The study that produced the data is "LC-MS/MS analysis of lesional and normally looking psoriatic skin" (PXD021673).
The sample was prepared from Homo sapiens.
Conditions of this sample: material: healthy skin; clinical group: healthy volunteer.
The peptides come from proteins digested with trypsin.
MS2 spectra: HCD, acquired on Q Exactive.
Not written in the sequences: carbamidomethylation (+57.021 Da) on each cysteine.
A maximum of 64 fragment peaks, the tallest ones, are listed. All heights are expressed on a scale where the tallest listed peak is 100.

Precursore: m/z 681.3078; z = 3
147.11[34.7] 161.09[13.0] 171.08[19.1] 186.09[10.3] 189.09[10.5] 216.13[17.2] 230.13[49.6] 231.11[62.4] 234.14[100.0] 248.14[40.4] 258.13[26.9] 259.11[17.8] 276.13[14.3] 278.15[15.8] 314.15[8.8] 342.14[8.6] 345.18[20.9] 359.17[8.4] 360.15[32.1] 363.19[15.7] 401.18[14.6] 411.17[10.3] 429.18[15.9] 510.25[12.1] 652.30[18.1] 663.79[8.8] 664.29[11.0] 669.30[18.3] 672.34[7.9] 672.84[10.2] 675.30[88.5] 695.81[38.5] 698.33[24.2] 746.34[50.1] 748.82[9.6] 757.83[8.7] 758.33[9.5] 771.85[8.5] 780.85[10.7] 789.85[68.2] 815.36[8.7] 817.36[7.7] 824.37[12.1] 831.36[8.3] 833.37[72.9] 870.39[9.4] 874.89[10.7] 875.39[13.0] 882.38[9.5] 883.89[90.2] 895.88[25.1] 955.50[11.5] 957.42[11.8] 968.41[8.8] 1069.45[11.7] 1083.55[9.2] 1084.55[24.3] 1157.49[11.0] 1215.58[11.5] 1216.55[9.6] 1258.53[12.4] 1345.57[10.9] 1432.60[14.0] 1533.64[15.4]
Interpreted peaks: 147.11 [y1], 234.14 [y2], 363.19 [y3], 510.25 [y4], 698.33 [y6], 870.39 [y8], 695.81 [y12^2+], 746.34 [y13^2+], 789.85 [y14^2+], 833.37 [y15^2+], 883.89 [y16^2+], 957.42 [y17^2+], 276.13 [b2], 652.30 [b6], 216.13 [y2-18], 345.18 [y3-18], 780.85 [y14-18^2+], 824.37 [y15-18^2+], 874.89 [y16-18^2+], 875.39 [y16-17^2+], 258.13 [b2-18], 259.11 [b2-17], 359.17 [b3-18], 360.15 [b3-17], 663.79 [b12-18^2+], 757.83 [b14-18^2+], 831.36 [b15-18^2+], 895.88 [b16-18^2+], 248.14 [a2], 675.30 [precursor-18^3+], 161.09 [TS-28 internal], 171.08 [TS-18 internal], 189.09 [TS internal], 664.29 [b12-18^2+ 13C], 758.33 [b14-18^2+ 13C]
Candidates, best first:
1. QFTSSTSYNRGDSTFESK, very strong, 99%
Modifications: none | Chemical formula: C86H128N24O34 | Share of listed intensity explained: 69% | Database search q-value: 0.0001 | Protein match: Fibrinogen alpha chain (FGA, P02671) | Measured neutral mass: 2040.902 Da | Residues whose order the peaks leave open: S7-R10, G11-D12, S13-T14